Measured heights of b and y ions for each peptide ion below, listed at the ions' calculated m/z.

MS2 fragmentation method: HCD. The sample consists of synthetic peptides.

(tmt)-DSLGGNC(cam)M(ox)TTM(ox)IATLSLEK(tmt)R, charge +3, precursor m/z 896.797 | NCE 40
175.12[760] <y1>
266.69[281] <y2²⁺>
331.21[127] <y3²⁺>
345.20[689] <b1>
432.23[520] <b2>
487.81[155] <y6²⁺>
532.38[352] <y2>
538.34[127] <y7²⁺>
545.31[619] <b3>
573.86[84] <y8²⁺>
602.33[422] <b4>
659.36[436] <b5>
661.42[113] <y3>
773.40[999] <b6>
861.54[366] <y5>
933.43[478] <b7>
974.62[253] <y6>
1075.67[408] <y7>
1146.70[563] <y8>
1259.79[338] <y9>

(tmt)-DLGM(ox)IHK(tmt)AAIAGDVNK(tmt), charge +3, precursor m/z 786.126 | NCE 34
345.20[969] <b1>
376.28[879] <y1>
458.28[300] <b2>
490.32[470] <y2>
515.30[430] <b3>
589.39[999] <y3>
635.37[190] <b7²⁺>
662.34[170] <b4>
670.89[100] <b8²⁺>
704.41[160] <y4>
706.41[140] <b9²⁺>
722.95[210] <y10²⁺>
761.44[539] <y5>
762.95[50] <b10²⁺>
775.42[80] <b5>
791.48[280] <y11²⁺>
832.47[809] <y6>
884.49[70] <b13²⁺>
912.48[50] <b6>
945.56[330] <y7>
1016.59[350] <y8>
1087.63[480] <y9>

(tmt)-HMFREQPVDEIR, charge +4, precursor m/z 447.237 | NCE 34
175.12[80] <y1>
184.12[20] <b1²⁺>
288.20[200] <y2>
310.83[10] <b5³⁺>
353.52[210] <b6³⁺>
364.70[10] <y6²⁺>
367.23[90] <b1>
385.87[10] <b7³⁺>
401.22[30] <b4²⁺>
417.25[110] <y3>
457.23[10] <b9³⁺>
465.74[120] <b5²⁺>
498.27[20] <b2>
529.77[999] <b6²⁺>
532.27[480] <y4>
578.30[20] <b7²⁺>
627.83[10] <b8²⁺>
631.34[40] <y5>
644.84[20] <y10²⁺>
645.34[20] <b3>
685.35[20] <b9²⁺>
710.36[10] <y11²⁺>
728.39[10] <y6>

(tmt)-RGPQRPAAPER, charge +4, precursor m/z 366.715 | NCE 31
175.12[786] <y1>
193.64[149] <b1²⁺>
201.11[414] <y3²⁺>
222.15[53] <b2²⁺>
275.51[159] <b5³⁺>
304.16[202] <y2>
320.67[85] <y6²⁺>
331.54[64] <b7³⁺>
334.71[159] <b4²⁺>
341.19[42] <y9³⁺>
355.22[276] <b8³⁺>
360.20[32] <y10³⁺>
387.57[170] <b9³⁺>
398.72[64] <y7²⁺>
401.21[999] <y3>
412.76[42] <b5²⁺>
430.58[404] <b10³⁺>
462.75[106] <y8²⁺>
472.25[276] <y4>
511.28[149] <y9²⁺>
532.32[64] <b8²⁺>
539.79[223] <y10²⁺>
543.29[149] <y5>
640.34[287] <y6>

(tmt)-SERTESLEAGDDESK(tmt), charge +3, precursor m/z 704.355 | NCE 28
301.68[40] <b3²⁺>
352.20[20] <b4²⁺>
376.28[130] <y1>
416.72[190] <b5²⁺>
446.24[50] <b2>
460.24[60] <b6²⁺>
463.31[290] <y2>
475.74[50] <y7²⁺>
516.78[80] <b7²⁺>
540.26[20] <y8²⁺>
581.30[579] <b8²⁺>
592.35[380] <y3>
616.82[220] <b9²⁺>
645.33[110] <b10²⁺>
702.84[999] <b11²⁺>
707.38[450] <y4>
760.36[669] <b12²⁺>
824.88[180] <b13²⁺>
833.41[40] <y13²⁺>
868.39[30] <b14²⁺>
879.43[170] <y6>
950.46[160] <y7>
1079.51[30] <y8>
1161.59[30] <b8>

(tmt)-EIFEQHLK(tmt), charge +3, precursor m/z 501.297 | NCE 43
313.71[60] <y3²⁺>
359.21[999] <b1>
376.28[709] <y1>
472.30[829] <b2>
489.36[619] <y2>
619.37[500] <b3>
626.42[90] <y3>
748.41[320] <b4>
876.47[100] <b5>

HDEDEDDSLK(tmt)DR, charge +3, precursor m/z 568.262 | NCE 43
175.12[999] <y1>
253.09[779] <b2>
290.15[70] <y2>
324.21[50] <y3²⁺>
380.75[70] <y4²⁺>
382.14[70] <b3>
424.26[879] <y5²⁺>
481.78[410] <y6²⁺>
497.16[140] <b4>
539.29[90] <y7²⁺>
603.81[180] <y8²⁺>
626.21[70] <b5>
661.33[130] <y9²⁺>
725.85[210] <y10²⁺>
741.23[70] <b6>
783.36[200] <y11²⁺>

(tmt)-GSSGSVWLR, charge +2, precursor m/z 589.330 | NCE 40
175.12[999] <y1>
287.19[50] <b1>
288.20[90] <y2>
374.22[40] <b2>
446.24[10] <y8²⁺>
461.26[60] <b3>
474.28[60] <y3>
518.28[80] <b4>
573.35[20] <y4>
605.31[519] <b5>
660.38[20] <y5>
704.38[529] <b6>
717.40[30] <y6>
804.44[30] <y7>
890.46[150] <b7>
891.47[70] <y8>

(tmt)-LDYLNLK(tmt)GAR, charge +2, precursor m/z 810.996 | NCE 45
175.12[579] <y1>
246.16[190] <y2>
303.18[100] <y3>
343.25[400] <b1>
458.28[999] <b2>
621.34[330] <b3>
660.44[70] <y4>
734.43[130] <b4>
848.47[300] <b5>
887.56[70] <y6>
961.56[90] <b6>
1163.71[460] <y8>
1278.74[80] <y9>

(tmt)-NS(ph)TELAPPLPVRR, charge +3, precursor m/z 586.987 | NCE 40
175.12[779] <y1>
264.17[210] <y4²⁺>
320.72[30] <y5²⁺>
331.22[30] <y2>
344.21[160] <b1>
369.24[330] <y6²⁺>
417.77[999] <y7²⁺>
453.29[120] <y8²⁺>
509.83[80] <y9²⁺>
511.21[30] <b2>
527.34[440] <y4>
612.26[30] <b3>
624.87[40] <y11²⁺>
640.43[60] <y5>
737.48[350] <y6>
741.30[440] <b4>
834.53[200] <y7>
854.39[180] <b5>
905.57[30] <y8>
925.42[140] <b6>

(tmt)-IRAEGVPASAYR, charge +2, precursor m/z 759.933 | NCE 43
175.12[999] <y1>
338.18[60] <y2>
343.25[230] <b1>
409.22[50] <y3>
428.27[50] <b6²⁺>
476.79[140] <b7²⁺>
496.25[90] <y4>
499.36[90] <b2>
512.31[100] <b8²⁺>
567.29[30] <y5>
664.34[100] <y6>
699.44[100] <b4>
756.46[180] <b5>
820.43[100] <y8>
855.52[140] <b6>
949.47[40] <y9>
1020.51[40] <y10>
1023.61[30] <b8>

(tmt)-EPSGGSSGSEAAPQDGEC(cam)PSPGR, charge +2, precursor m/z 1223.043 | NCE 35
175.12[50] <y1>
329.19[80] <y3>
359.21[599] <b1>
456.27[40] <b2>
513.28[180] <y5>
543.30[50] <b3>
600.32[40] <b4>
657.34[40] <b5>
673.31[200] <y6>
744.37[60] <b6>
831.40[40] <b7>
859.37[999] <y8>
974.40[60] <y9>
975.46[70] <b9>
1043.94[110] <y22²⁺>
1104.50[190] <b10>
1175.54[220] <b11>
1199.51[529] <y11>
1246.57[350] <b12>
1270.55[170] <y12>
1341.59[150] <y13>
1470.63[60] <y14>
1471.69[40] <b14>
1557.66[40] <y15>
1586.71[240] <b15>
1614.68[80] <y16>
1701.71[50] <y17>
1772.78[20] <b17>
1788.75[20] <y18>
1845.77[30] <y19>
1902.79[20] <y20>